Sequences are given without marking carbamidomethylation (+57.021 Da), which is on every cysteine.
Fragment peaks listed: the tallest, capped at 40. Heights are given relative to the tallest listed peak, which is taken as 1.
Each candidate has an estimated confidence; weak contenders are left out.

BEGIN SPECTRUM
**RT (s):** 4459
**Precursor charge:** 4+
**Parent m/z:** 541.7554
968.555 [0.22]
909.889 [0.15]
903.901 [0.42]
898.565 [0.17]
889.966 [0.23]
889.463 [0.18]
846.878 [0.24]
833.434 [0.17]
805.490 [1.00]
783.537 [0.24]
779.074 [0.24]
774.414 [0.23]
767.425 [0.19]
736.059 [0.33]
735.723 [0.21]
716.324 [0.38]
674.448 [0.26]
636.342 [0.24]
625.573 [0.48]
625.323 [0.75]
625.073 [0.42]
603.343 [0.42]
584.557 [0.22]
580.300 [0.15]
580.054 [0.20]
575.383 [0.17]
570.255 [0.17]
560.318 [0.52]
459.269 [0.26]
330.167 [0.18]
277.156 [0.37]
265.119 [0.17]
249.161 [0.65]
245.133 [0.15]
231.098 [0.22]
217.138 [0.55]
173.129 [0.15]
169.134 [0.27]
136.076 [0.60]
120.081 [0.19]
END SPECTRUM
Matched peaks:
ion	m/z
F immonium	120.08
a2	217.14
b2	245.13
y11^2	716.32
y13^2	846.88
y14^2	903.90
Assignment: IMINFNPHFDLEDRDCK (0.90)
Elemental formula: C94H142N26O29S2
Error: +2.2 ppm
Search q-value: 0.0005
Source protein: Neuropilin-1 (Nrp1, P97333)
Location: 67-83
Species: Mus musculus
Observed mass: 2162.992 Da

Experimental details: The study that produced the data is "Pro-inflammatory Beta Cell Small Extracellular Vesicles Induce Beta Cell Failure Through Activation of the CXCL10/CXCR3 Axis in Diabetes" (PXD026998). Material from Mus musculus was analysed. Recorded for this sample: strain: MIN6; material: small extracellular vesicles from beta cells; treatment: pro-inflammatory cytokines. The peptides result from digestion with trypsin. Data were collected with HCD fragmentation on Orbitrap Fusion Lumos.